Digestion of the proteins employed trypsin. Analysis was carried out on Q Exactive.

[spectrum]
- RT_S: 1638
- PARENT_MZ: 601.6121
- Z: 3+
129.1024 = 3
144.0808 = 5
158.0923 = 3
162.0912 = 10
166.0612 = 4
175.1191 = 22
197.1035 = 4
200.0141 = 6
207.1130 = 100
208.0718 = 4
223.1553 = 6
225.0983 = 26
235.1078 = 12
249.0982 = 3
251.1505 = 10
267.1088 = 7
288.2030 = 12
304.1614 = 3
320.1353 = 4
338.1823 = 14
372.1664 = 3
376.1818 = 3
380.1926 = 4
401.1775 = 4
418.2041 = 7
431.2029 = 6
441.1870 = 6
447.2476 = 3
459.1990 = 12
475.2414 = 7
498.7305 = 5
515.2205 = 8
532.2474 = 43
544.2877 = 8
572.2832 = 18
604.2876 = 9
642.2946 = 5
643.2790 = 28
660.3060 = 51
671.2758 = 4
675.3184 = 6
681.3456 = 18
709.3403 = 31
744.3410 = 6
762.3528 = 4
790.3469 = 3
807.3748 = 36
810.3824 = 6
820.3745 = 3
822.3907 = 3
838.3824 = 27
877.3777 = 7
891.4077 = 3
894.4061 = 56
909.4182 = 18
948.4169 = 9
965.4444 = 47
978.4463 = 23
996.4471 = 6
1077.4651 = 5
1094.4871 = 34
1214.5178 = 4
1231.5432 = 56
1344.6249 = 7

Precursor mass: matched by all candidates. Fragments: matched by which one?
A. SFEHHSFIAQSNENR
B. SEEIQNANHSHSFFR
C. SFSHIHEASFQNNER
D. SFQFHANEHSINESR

Answer: C

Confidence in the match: 99%
Peak assignments:
207.1130	a2
894.4061	y7
1231.5432	y10
660.3060	y5
965.4444	y8
532.2474	y4
807.3748	y6
1094.4871	y9
709.3403	b6
643.2790	y5-NH3
838.3824	b7
225.0983	SH internal
978.4463	b9-H2O
175.1191	y1
681.3456	a6
572.2832	b5
909.4182	b8
338.1823	SHI internal
459.1990	b4
235.1078	b2
251.1505	HI internal
948.4169	y8-NH3
515.2205	y4-NH3
544.2877	a5
1344.6249	y11
418.2041	y3
877.3777	y7-NH3
267.1088	HE internal
475.2414	SHIH internal
223.1553	HI-CO internal
431.2029	a4
996.4471	b9
441.1870	b4-H2O
1077.4651	y9-NH3
498.7305	b9++
642.2946	y5-H2O
380.1926	IHE internal
197.1035	SH-CO internal
1214.5178	y10-NH3
401.1775	y3-NH3
158.0923	y1-NH3
249.0982	HE-H2O internal
790.3469	y6-NH3
891.4077	b8-H2O
304.1614	y2
820.3745	b7-H2O
372.1664	FSH internal